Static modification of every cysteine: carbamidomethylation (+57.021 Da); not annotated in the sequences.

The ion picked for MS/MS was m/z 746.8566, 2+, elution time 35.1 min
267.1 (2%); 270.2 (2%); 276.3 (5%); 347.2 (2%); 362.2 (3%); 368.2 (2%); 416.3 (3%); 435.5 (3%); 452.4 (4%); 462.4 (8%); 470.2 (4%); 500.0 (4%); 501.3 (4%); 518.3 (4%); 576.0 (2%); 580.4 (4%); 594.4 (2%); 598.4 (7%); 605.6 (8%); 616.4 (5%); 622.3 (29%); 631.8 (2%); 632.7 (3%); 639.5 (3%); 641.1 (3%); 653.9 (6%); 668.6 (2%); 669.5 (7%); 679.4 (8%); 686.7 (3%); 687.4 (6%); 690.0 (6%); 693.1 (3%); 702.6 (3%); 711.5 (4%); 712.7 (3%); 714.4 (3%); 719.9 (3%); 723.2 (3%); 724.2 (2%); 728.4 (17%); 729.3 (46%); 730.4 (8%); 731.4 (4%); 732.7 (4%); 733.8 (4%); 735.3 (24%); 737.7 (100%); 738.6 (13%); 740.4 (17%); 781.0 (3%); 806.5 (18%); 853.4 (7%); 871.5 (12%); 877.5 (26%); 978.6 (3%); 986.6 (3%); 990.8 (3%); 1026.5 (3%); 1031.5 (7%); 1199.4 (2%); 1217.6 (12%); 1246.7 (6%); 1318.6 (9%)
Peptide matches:
* DATQSIAALCDATR [99%]
Precursor error: -0.1 ppm | Bonds covered: 10 of 13 | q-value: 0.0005 | Observed mass: 1491.699 Da
Peaks accounted for: 276.3 [y2 +TR], 347.2 [y3 +A], 462.4 [y4 +D], 622.3 [y5 +C], 735.3 [y6 +L], 806.5 [y7 +A], 877.5 [y8 +A], 653.9 [y12++], 416.3 [b4], 616.4 [b6 +SI], 687.4 [b7 +A], 871.5 [b9 +AL], 1031.5 [b10 +C], 1217.6 [b12 +DA], 1318.6 [b13 +T], 270.2 [b3-H2O], 598.4 [b6-H2O], 669.5 [b7-H2O], 740.4 [b8-H2O], 737.7 [precursor-H2O++]

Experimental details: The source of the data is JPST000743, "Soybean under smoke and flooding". Experimental condition: organism: Glycine max. For digestion, trypsin was used. Instrument used: LTQ Orbitrap. Fragments were measured at unit resolution, so match them within 0.5 m/z.